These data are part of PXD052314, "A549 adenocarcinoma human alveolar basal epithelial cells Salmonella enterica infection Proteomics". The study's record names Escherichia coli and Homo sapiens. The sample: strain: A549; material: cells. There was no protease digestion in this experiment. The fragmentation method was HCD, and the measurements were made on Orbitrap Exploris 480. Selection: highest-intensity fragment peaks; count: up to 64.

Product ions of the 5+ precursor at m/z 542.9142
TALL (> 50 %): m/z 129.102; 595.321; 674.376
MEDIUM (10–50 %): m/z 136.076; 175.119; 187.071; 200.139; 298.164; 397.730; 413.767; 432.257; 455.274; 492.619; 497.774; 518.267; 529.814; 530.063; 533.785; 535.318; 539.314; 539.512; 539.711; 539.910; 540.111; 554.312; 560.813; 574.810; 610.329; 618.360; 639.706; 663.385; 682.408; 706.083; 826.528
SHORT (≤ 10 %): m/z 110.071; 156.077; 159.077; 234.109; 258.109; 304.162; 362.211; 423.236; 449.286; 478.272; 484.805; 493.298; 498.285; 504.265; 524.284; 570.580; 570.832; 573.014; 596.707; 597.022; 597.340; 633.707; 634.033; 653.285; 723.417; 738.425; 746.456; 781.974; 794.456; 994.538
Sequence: [Acetyl]-MHRRGVGAGAIAKKKLAEAKYKER, probability 99%
Modified residues: acetylation on the N-terminus
Elemental formula: C118H204N40O31S
Cleavages seen: 13 of 23
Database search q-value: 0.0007
What each peak is:
110.07  immonium H
136.08  immonium Y
175.12  y(1)
200.14  AK internal
298.16  y(4)^2
304.16  y(2)
362.21  y(5)^2
397.73  y(6)^2
432.26  y(3)
455.27  y(11)^3
492.62  b(14)^3
497.77  y(8)^2
518.27  b(10)^2
535.32  b(15)^3
539.31  parent-H2O^5
539.51  parent-NH3^5
539.71  parent-NH3^5 isotope
539.91  parent-NH3^5 2nd isotope
540.11  parent-NH3^5 3rd isotope
554.31  y(9)^2
573.01  b(16)^3
574.81  b(11)^2
595.32  y(4)
610.33  b(12)^2
618.36  y(10)^2
639.71  b(18)^3
663.39  b(19)^3
674.38  b(13)^2
682.41  y(11)^2
706.08  b(20)^3
723.42  y(5)
738.43  b(14)^2
746.46  y(12)^2
781.97  y(13)^2
794.46  y(6)
994.54  y(8)